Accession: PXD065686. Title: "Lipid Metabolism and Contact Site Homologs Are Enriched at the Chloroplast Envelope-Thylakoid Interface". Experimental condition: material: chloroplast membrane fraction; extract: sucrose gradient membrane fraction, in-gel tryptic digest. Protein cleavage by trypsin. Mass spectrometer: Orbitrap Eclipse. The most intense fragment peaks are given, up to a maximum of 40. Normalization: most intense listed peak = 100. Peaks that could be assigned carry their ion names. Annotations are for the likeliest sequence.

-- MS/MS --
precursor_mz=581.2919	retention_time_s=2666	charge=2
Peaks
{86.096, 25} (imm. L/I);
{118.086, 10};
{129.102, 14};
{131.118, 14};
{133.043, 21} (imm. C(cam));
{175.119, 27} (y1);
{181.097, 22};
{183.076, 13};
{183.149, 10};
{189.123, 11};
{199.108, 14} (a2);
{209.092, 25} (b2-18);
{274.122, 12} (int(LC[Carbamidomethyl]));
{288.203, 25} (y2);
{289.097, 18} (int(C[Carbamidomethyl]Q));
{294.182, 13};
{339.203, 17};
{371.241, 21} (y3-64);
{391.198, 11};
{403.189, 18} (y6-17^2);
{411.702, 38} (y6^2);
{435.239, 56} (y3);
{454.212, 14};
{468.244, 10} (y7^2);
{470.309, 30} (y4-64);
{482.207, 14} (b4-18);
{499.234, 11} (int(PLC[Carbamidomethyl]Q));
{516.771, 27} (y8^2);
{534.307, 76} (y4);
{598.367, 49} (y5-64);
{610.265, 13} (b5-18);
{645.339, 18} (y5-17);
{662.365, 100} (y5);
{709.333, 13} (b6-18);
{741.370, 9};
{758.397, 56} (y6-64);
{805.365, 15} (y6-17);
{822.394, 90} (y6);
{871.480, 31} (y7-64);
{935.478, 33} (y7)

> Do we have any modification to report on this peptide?
Yes. The peptide carries the following: carbamidomethylation on C4 and oxidation on M7.

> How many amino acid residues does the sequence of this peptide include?
The peptide has 9 residues.

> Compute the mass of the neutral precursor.
1160.569 Da, calculated as (m/z − 1.00728) × 2.

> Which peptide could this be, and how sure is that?
EPLC[Carbamidomethyl]QVM[Oxidation]LR (99%)